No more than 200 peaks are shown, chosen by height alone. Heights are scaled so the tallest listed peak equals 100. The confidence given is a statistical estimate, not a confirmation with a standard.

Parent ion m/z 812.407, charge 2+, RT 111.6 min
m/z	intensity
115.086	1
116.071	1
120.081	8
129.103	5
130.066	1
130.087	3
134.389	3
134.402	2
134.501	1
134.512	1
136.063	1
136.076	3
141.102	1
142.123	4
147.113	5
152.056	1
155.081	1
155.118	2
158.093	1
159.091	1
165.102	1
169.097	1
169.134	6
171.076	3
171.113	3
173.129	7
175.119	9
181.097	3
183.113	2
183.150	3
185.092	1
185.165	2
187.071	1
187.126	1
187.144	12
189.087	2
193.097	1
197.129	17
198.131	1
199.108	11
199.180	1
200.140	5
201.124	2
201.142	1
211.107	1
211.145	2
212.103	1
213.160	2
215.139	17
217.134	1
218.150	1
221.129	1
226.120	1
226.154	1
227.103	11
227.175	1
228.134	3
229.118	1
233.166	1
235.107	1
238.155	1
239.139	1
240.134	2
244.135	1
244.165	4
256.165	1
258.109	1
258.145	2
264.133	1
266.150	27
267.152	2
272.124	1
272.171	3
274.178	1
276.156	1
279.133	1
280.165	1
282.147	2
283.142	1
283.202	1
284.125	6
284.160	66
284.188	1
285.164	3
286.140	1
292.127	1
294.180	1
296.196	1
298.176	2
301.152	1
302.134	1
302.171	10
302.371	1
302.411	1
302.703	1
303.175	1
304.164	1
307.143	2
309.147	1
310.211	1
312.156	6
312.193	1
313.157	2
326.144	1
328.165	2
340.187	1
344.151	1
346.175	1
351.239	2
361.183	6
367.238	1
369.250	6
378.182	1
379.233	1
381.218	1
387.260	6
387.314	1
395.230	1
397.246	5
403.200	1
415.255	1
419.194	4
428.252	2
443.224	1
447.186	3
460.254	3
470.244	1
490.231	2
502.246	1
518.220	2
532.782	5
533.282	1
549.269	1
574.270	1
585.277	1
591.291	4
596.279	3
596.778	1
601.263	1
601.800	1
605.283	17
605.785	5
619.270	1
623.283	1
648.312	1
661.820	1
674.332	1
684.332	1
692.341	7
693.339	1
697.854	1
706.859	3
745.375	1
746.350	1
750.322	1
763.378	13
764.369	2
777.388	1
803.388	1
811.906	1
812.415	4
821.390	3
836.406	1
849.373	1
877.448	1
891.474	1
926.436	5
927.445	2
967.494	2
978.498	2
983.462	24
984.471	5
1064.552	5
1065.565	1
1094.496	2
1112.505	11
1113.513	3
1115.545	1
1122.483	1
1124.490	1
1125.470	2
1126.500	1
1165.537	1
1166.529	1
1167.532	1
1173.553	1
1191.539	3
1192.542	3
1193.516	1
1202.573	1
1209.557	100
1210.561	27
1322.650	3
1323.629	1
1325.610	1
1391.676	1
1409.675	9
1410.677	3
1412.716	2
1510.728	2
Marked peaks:
mz,ion
175.119,y1+
304.164,y2+
361.183,y3+
460.254,y4+
591.291,y5+
692.341,y6+
763.378,y7+
926.436,y8+
983.462,y9+
1112.505,y10+
1209.557,y11+
605.283,y11++
1322.650,y12+
661.820,y12++
1409.675,y13+
1510.728,y14+
215.139,b2+
302.171,b3+
415.255,b4+
158.093,y1-NH3+
443.224,y4-NH3+
574.270,y5-NH3+
674.332,y6-H2O+
746.350,y7-NH3+
1094.496,y10-H2O+
1191.539,y11-H2O+
1192.542,y11-NH3+
596.279,y11-H2O++
1391.676,y13-H2O+
197.129,b2-H2O+
284.160,b3-H2O+
397.246,b4-H2O+
187.144,a2+
274.178,a3+
387.260,a4+
171.076,internal TS-H2O
173.129,internal SL-CO
183.113,internal SL-H2O
183.150,internal LP-CO
187.071,internal EG
189.087,internal TS
199.108,internal PE-CO
201.124,internal SL
211.145,internal LP
227.103,internal PE
235.107,internal YA
280.165,internal SLP-H2O
284.125,internal PEG
286.140,internal VGE
292.127,internal GYA
298.176,internal SLP
340.187,internal LPE
403.200,internal ATMV
447.186,internal PEGY
619.270,internal PEGYAT
136.076,Imm-Y
198.131,b2-H2O+ iso1
285.164,b3-H2O+ iso1
596.778,y11-H2O++ iso1
605.785,y11++ iso1
693.339,y6+ iso1
927.445,y8+ iso1
984.471,y9+ iso1
1113.513,y10+ iso1
1210.561,y11+ iso1
1410.677,y13+ iso1
Peptide matches: {"ITSLPEGYATMVGER": "99%"}
Mods: none; Formula: C70H114N18O24S; Calculated mass: 1622.7974 Da; Share of listed intensity explained: 67%; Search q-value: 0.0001; Observed mass: 1622.799 Da

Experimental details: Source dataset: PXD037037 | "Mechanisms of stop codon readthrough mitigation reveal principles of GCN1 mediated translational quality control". Organisms in this study: Caenorhabditis elegans and Homo sapiens. The proteins had been digested by trypsin. Note that the data were acquired on Q Exactive HF with HCD fragmentation.